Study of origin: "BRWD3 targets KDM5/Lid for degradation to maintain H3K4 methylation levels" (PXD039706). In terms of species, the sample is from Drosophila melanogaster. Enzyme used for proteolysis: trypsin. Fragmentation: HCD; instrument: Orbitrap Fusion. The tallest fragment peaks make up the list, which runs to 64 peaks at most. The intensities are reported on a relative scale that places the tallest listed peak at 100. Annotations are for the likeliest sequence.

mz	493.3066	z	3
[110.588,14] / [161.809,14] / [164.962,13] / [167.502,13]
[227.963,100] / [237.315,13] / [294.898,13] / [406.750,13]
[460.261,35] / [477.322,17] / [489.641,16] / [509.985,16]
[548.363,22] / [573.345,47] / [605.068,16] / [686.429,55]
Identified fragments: 460.261 = b2, 477.322 = y2, 548.363 = y3, 573.345 = b3, 686.429 = b4
ID: (+229.16)-TEIIIMATK(+229.16)
Estimated probability: 99%
Also possible: -
Modified residues: a TMT 6/10/11-plex tag on the N-terminus and a TMT 6/10/11-plex tag on K9; Theoretical neutral mass: 1476.8991 Da; Intensity explained: 42%; Bond coverage: 5 of 8; Neutral mass: 1476.898 Da; Stretches of unproven order: T1-E2, I5-M6, T8-K9